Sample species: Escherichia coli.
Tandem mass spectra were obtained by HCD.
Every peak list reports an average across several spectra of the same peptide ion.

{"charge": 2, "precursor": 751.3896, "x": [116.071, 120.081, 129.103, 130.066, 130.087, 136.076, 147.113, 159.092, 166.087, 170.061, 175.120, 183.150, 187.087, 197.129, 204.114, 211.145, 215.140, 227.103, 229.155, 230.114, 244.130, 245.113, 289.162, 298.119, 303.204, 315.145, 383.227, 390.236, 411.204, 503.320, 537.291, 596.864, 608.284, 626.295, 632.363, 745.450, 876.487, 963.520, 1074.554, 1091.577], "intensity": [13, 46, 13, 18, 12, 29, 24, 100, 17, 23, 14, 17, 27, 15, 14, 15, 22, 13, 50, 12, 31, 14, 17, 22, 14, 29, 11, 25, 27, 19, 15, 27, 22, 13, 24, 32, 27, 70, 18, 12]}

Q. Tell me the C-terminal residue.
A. Lysine, K.

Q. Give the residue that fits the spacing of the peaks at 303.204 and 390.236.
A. The gap equals 87.032 and corresponds to serine (S), which has a residue mass of 87.032.

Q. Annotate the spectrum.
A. y1 147.113, y3 303.204, y4 390.236, y5 503.320, y6 632.363, y7 745.450, y8 876.487, y9 963.520, y10 1091.577, b3 411.204, b5 626.295, y1-H2O 129.103, y1-NH3 130.087, y2-NH3 229.155, y10-NH3 1074.554, y10-H2O++ 537.291, b5-H2O 608.284, a2 197.129, internal SGV 244.130, internal WQ 315.145, imm. W 159.092

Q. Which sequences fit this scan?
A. Q[Gln->pyro-Glu]IWQSMLELSGVK (prob. 0.99)

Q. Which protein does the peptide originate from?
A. Flagellar regulator flk (flk, P15286), residues 189 to 201.

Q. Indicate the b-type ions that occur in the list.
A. b3 and b5.

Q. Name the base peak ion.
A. m/z 159.092: imm. W, the immonium ion of tryptophan.